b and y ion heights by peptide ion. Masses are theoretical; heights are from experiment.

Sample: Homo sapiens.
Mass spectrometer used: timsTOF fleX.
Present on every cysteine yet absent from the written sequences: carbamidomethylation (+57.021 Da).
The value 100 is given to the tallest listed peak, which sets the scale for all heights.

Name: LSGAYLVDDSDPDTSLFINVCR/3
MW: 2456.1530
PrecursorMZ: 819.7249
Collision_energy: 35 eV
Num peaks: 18
335.15 15 y2
404.71 62 y6^2
461.25 51 y7^2
492.25 30 b5
548.26 53 y4
605.33 12 b6
661.33 37 y11^2
661.35 27 y5
704.40 33 b7
718.85 27 y12^2
808.41 100 y6
921.50 27 y7
934.45 15 b9
1008.53 35 y8
1021.48 64 b10
1109.58 32 y9
1136.51 33 b11
1321.66 33 y11

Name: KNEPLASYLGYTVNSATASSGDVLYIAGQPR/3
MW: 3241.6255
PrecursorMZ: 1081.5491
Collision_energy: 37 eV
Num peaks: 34
400.23 68 y3
457.25 67 y4
459.26 62 y8^2
528.29 46 y5
641.37 44 y6
653.36 41 b6
669.34 44 b12^2
681.85 75 y13^2
740.39 35 b7
767.90 47 y15^2
804.44 42 y7
819.41 69 b15^2
854.93 100 b16^2
905.45 47 b17^2
917.52 36 y8
940.97 27 b18^2
984.49 31 b19^2
1016.54 25 b9
1016.59 26 y9
1028.01 36 b20^2
1056.52 42 b21^2
1114.03 37 b22^2
1163.56 35 b23^2
1188.64 17 y11
1220.11 41 b24^2
1275.67 26 y12
1301.64 29 b25^2
1337.67 35 b12
1358.18 50 b26^2
1362.70 19 y13
1393.70 44 b27^2
1433.74 20 y14
1486.24 28 b29^2
1637.82 24 b15

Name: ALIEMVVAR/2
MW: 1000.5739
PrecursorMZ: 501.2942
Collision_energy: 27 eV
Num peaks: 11
345.22 35 y3
427.26 35 b4
444.29 35 y4
558.30 27 b5
575.33 67 y5
657.36 24 b6
704.38 100 y6
756.43 37 b7
817.46 55 y7
827.47 30 b8
930.54 33 y8

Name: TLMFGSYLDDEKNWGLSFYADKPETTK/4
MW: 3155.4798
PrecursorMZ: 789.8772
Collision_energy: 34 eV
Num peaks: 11
346.18 75 b3
493.25 70 b4
637.30 39 b6
643.82 100 y11^2
728.87 68 y13^2
818.43 47 y7
889.46 77 y8
1122.53 76 y19^2
1179.07 74 y20^2
1286.63 98 y11
1304.12 11 y22^2

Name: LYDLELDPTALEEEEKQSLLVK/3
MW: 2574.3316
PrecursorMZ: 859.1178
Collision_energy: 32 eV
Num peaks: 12
392.18 59 b3
505.27 23 b4
634.31 35 b5
747.39 27 b6
857.47 54 y15^2
862.42 36 b7
914.98 41 y16^2
971.52 100 y17^2
1036.04 41 y18^2
1092.59 71 y19^2
1131.56 39 b10
1150.10 68 y20^2

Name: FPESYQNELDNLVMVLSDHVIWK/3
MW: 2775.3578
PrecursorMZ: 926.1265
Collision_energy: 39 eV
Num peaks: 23
333.19 41 y2
446.28 76 y3
461.20 50 b4
545.34 89 y4
624.27 59 b5
682.40 93 y5
752.33 55 b6
797.43 25 y6
834.94 84 y14^2
884.46 11 y7
997.55 90 y8
1077.06 72 y18^2
1096.61 55 y9
1108.49 39 b9
1158.59 87 y19^2
1166.05 100 b20^2
1202.10 72 y20^2
1222.59 89 b21^2
1223.52 87 b10
1227.66 77 y10
1326.72 72 y11
1337.56 35 b11
1549.72 29 b13

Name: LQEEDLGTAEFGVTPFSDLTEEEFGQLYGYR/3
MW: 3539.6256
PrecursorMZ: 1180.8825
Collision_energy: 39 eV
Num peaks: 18
242.15 56 b2
395.20 98 y3
558.27 100 y4
671.35 71 y5
785.37 30 b7
799.41 83 y6
856.43 34 y7
886.42 56 b8
957.45 38 b9
1025.97 41 y17^2
1076.50 50 y18^2
1086.49 45 b10
1228.08 66 y21^2
1233.56 50 b11
1290.58 8 b12
1292.60 38 y22^2
1389.65 20 b13
1491.68 42 y12

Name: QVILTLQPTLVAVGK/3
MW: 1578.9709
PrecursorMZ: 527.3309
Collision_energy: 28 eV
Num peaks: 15
228.13 52 b2
303.20 46 y3
341.22 100 b3
374.24 51 y4
392.75 92 y8^2
454.30 34 b4
473.31 38 y5
555.35 63 b5
586.39 39 y6
668.43 45 b6
687.44 63 y7
784.49 79 y8
796.49 38 b7
912.55 32 y9
1126.68 37 y11

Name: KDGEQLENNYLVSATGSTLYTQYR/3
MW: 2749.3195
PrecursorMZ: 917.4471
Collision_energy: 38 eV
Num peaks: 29
466.24 49 y3
567.29 46 y4
596.27 48 b10^2
630.81 24 y11^2
652.81 59 b11^2
671.34 48 b6
674.33 48 y12^2
702.34 64 b12^2
723.86 46 y13^2
730.35 83 y5
745.86 83 b13^2
781.38 47 b14^2
800.38 61 b7
831.90 100 b15^2
843.44 26 y6
914.42 28 b8
918.96 53 y16^2
944.48 32 y7
1028.46 47 b9
1031.52 8 y8
1088.54 81 y9
1189.58 54 y10
1191.53 9 b10
1225.60 41 y21^2
1260.62 53 y11
1304.61 8 b11
1347.65 53 y12
1490.71 10 b13
1559.81 15 y14

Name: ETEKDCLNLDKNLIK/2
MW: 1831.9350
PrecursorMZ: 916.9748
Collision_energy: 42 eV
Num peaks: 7
488.24 80 b4
615.42 68 y5
843.53 53 y7
1070.66 100 y9
1103.50 82 b9
1218.53 14 b10
1573.75 95 b13

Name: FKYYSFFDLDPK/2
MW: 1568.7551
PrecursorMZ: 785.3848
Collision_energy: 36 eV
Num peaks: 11
439.23 71 b3
472.28 44 y4
587.30 39 y5
602.30 39 b4
734.37 37 y6
881.44 46 y7
968.47 76 y8
1098.49 59 b8
1131.54 100 y9
1294.60 51 y10
1326.60 80 b10

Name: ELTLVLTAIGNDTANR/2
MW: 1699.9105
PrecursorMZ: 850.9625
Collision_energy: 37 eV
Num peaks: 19
344.18 41 b3
457.27 60 b4
461.25 32 y4
556.33 70 b5
576.27 59 y5
669.42 54 b6
690.32 100 y6
747.34 92 y7
770.47 64 b7
841.50 46 b8
860.42 48 y8
931.46 40 y9
954.59 57 b9
1011.61 32 b10
1032.51 89 y10
1125.65 59 b11
1145.59 30 y11
1244.66 74 y12
1357.74 7 y13

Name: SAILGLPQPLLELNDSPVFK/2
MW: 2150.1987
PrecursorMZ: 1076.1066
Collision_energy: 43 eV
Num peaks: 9
294.18 68 y2
442.27 100 b5
490.30 50 y4
555.35 90 b6
577.33 35 y5
692.36 34 y6
780.46 70 b8
1371.75 29 y12
1596.86 7 y14